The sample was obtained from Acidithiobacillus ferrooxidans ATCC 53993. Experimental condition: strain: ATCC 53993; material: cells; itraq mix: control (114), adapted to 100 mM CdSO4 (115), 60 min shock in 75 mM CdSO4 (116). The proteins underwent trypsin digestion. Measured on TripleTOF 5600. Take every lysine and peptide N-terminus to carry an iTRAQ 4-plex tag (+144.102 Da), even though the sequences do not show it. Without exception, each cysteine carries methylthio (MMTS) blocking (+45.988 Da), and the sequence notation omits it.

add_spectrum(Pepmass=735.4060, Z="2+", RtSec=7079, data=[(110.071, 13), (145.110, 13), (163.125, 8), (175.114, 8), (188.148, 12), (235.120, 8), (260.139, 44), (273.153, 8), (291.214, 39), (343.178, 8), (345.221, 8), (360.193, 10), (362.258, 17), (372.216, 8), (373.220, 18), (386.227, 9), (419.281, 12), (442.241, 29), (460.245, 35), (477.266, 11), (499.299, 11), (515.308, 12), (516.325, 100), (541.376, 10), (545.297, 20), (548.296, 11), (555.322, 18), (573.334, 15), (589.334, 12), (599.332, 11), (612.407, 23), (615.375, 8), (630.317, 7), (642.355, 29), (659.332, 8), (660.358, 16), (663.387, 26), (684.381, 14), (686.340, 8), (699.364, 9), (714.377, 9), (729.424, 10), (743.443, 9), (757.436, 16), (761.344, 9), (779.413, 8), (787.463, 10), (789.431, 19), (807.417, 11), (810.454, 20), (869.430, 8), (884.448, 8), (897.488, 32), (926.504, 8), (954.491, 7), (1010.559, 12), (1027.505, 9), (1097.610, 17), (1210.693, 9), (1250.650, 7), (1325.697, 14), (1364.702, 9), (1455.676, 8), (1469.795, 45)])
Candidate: DISLSFFPGAK
Reliability: 99%
Modified residues: only the fixed ones | Precursor mass error: -13.3 ppm | Explained intensity: 55% | Bond coverage: 10 of 10
Identified fragments:
intact tag	145.110
b1	260.139
y1	291.214
a2	345.221
y2	362.258
b2	373.220
y3	419.281
b3-H2O	442.241
b3	460.245
y4-NH3	499.299
y4	516.325
b4-H2O	555.322
b4	573.334
b5-H2O	642.355
b5	660.358
y5	663.387
b6-H2O	789.431
y6	810.454
y7	897.488
a7	926.504
b7	954.491
y8	1010.559
y9	1097.610
y10	1210.693